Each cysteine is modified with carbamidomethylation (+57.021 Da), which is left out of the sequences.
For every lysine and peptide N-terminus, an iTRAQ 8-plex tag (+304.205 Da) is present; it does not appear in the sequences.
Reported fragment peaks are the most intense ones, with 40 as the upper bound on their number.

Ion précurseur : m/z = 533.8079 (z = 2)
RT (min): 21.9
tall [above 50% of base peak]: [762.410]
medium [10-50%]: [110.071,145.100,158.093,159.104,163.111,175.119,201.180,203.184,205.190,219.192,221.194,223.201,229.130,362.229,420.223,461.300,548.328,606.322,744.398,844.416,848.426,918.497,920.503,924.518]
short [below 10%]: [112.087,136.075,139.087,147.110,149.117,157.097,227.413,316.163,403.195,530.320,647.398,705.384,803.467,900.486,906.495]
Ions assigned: y_1 +R at 175.119, y_4 +SSA at 420.223, y_6 +SV at 606.322, y_7 +V at 705.384, b_1 +G at 362.229, b_2 +V at 461.300, b_3 +S at 548.328, b_4 +V at 647.398, y_1-17 at 158.093, y_2-17 at 229.130, y_3-17 at 316.163, y_4-17 at 403.195, b_3-18 at 530.320, b_6-18 at 803.467, imm. R-17 at 112.087
Top candidate: GVSVSSAR (very likely, 95%)
PTMs: only the fixed ones
Calculated mass: 1065.6085 Da
Share of listed intensity explained: 35%
Backbone bonds with an ion: 5 of 7
Protein match: Keratin, type I cytoskeletal 19 (KRT19, A0A452FYB3)
Residues: 44-51
Taxon: Capra hircus
Residues the ladder does not order: S5-A7

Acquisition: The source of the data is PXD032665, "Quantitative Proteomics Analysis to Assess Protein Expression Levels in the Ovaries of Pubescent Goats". The sample was obtained from Capra hircus. Recorded for this sample: strain: Anhui white goat; material: ovary; itraq mix: prepubertal and pubertal ovaries. The peptides result from digestion with trypsin. MS/MS acquired on Q Exactive HF.